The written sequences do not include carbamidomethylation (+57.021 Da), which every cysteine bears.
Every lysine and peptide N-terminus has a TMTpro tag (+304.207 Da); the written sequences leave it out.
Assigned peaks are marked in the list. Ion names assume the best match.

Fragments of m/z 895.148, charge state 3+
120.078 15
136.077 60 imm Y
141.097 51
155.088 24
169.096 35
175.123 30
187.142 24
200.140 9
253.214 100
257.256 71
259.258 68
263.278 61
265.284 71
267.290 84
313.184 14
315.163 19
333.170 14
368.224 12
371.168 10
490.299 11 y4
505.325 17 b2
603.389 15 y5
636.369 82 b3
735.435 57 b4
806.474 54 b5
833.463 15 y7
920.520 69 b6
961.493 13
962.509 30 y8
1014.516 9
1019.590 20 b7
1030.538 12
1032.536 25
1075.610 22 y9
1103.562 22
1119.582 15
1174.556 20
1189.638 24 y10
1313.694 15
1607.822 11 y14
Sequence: TVMVANVGPASYNIEETLTTLR
How sure: confident
Calculated mass: 2682.4223 Da; Intensity explained: 37%; Cleavages seen: 13 of 21; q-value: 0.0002; Protein's organism: Cricetulus griseus; Neutral mass: 2682.422 Da; Order taken from the database: T1-V2, P9-Y12, E16-T17, T19-R22

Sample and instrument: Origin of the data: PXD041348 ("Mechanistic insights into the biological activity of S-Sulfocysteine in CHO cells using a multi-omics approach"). The biological material was derived from Cricetulus griseus. Sample conditions: run type: fraction series; strain: CHO-K1 GS; material: cells; extract: tryptic peptides, high pH reversed-phase fraction; fraction: fraction 3. Protein cleavage by trypsin. Instrument: timsTOF Pro.